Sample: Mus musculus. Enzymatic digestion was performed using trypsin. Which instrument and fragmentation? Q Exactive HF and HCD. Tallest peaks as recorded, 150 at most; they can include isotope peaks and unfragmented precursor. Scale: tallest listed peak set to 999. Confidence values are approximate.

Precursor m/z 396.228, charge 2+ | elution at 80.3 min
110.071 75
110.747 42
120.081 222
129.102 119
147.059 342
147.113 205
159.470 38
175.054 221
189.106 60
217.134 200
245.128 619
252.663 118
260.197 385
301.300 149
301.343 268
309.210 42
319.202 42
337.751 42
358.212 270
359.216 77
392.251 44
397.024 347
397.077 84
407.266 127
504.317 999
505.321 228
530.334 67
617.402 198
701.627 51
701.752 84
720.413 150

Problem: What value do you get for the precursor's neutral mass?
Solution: (m/z − 1.00728) × 2 = 790.441 Da.

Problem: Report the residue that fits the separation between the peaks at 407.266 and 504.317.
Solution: The interval measures 97.051 and matches proline (P), residue mass 97.053.

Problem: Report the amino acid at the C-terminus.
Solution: K (lysine).

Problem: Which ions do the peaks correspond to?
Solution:
120.08: imm. F
129.10: y1-H2O
147.06: a2
147.11: y1
175.05: b2
217.13: int(PF-CO)
245.13: int(PF)
252.66: y4²⁺
260.20: y2
309.21: y5²⁺
358.21: int(IPF)
359.22: int(IPF) isotope
407.27: y3
504.32: y4
505.32: y4 isotope
617.40: y5
720.41: y6

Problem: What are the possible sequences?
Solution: ACIPFLK [0.99]